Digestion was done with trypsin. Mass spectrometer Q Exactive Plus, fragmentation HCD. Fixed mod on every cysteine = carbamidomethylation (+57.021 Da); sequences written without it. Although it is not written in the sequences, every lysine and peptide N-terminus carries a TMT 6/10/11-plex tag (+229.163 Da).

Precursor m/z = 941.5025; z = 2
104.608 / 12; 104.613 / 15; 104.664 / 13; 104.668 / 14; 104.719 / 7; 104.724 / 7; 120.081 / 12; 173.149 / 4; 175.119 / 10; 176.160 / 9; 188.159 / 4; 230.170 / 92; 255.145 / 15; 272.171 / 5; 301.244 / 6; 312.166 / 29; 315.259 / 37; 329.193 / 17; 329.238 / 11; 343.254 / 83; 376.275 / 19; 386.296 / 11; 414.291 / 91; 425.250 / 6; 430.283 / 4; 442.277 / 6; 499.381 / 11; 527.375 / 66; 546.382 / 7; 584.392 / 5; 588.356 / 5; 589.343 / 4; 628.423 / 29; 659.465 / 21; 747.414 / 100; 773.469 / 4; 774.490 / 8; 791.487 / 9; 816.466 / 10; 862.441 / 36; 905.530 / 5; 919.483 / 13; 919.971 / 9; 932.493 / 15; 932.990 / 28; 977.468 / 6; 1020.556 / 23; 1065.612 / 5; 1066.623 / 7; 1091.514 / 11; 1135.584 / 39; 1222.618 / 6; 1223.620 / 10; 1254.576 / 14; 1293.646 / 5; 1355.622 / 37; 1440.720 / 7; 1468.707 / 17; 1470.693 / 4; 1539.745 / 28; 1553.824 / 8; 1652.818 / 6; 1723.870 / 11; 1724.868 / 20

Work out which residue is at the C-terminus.
Arginine, symbol R.

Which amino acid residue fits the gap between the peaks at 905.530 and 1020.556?
Subtraction gives 115.026, which matches the residue mass of aspartate (D) (115.027).

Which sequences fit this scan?
LAITYNDDGTFIGPR (prob. 99%)

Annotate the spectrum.
* 175.119 = y1
* 272.171 = y2
* 329.193 = y3
* 442.277 = y4
* 589.343 = y5
* 747.414 = y7
* 862.441 = y8
* 977.468 = y9
* 1091.514 = y10
* 1254.576 = y11
* 1355.622 = y12
* 1468.707 = y13
* 1539.745 = y14
* 343.254 = b1
* 414.291 = b2
* 527.375 = b3
* 628.423 = b4
* 791.487 = b5
* 905.530 = b6
* 1020.556 = b7
* 1135.584 = b8
* 1293.646 = b10
* 1440.720 = b11
* 255.145 = y2-NH3
* 312.166 = y3-NH3
* 425.250 = y4-NH3
* 773.469 = b5-H2O
* 315.259 = a1
* 386.296 = a2
* 499.381 = a3
* 932.493 = parent-H2O^2+
* 932.990 = parent-NH3^2+
* 120.081 = imm F
* 230.170 = cleaved tag
Probably mixed in: VTGTLDYGADLGLK (2+, m/z 941.04): y1 376.275, b2 430.283, y3 546.382, b4 588.356, y4 659.465, y5 774.490, b6 816.466, y8 1065.612, b10 1222.618